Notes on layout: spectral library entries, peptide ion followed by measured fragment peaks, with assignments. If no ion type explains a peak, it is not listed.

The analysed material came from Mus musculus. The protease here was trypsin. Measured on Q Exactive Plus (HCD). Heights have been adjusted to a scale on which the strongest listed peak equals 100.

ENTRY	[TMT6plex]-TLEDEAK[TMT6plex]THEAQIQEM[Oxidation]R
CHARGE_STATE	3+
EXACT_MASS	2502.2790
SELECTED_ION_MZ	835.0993
#Peak m/z | I(rel) | label
101.07 | 3 | Imm-Q
110.07 | 6 | Imm-H
112.09 | 3 | Imm-R-17
158.09 | 5 | y1-17
175.12 | 17 | y1
230.17 | 35 | cleaved tag
258.16 | 19 | y2-64
303.22 | 4 | a1
322.15 | 4 | y2
331.22 | 10 | b1
444.30 | 4 | b2
515.26 | 3 | y4-64
573.34 | 4 | b3
623.36 | 5 | b7(2+)
673.88 | 6 | b8(2+)
688.37 | 16 | b4
742.41 | 5 | b9(2+)
756.39 | 3 | y6-64
806.93 | 7 | b10(2+)
813.76 | 58 | parent-64(3+)
814.10 | 100 | parent-64(3+) 13C
817.42 | 6 | b5
827.43 | 7 | y7-64
829.42 | 3 | parent-17(3+)
842.45 | 3 | b11(2+)
842.95 | 4 | b11(2+) 13C
906.48 | 6 | b12(2+)
956.47 | 4 | y8-64
1091.56 | 3 | b15(2+)
1092.07 | 5 | b15(2+) 13C
1194.58 | 4 | y10-64
//
Probability: 99%

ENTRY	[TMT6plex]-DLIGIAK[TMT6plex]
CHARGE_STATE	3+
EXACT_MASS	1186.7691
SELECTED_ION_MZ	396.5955
#Peak m/z | I(rel) | label
143.12 | 24 | int IG-28
171.11 | 3 | int IG
224.16 | 2 | y2(2+)
230.17 | 33 | cleaved tag
272.19 | 2 | y3-17(2+)
345.20 | 83 | b1
359.25 | 2 | y1-17
376.27 | 68 | y1
430.28 | 30 | a2
447.31 | 100 | y2
458.28 | 73 | b2
543.37 | 8 | a3
560.40 | 4 | y3
571.36 | 21 | b3
600.39 | 2 | y4-17
617.42 | 13 | y4
628.38 | 60 | b4
713.47 | 2 | y5-17
741.47 | 2 | b5
//
Probability: 98%

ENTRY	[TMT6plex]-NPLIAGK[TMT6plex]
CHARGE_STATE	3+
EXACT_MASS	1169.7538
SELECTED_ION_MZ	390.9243
#Peak m/z | I(rel) | label
157.13 | 2 | int IA-28
185.13 | 1 | int IA
230.17 | 35 | cleaved tag
316.22 | 6 | a1
344.21 | 100 | b1
376.27 | 15 | y1
433.30 | 41 | y2
441.26 | 15 | b2
504.33 | 34 | y3
526.35 | 11 | a3
554.35 | 30 | b3
617.42 | 10 | y4
667.43 | 4 | b4
//
Probability: 99%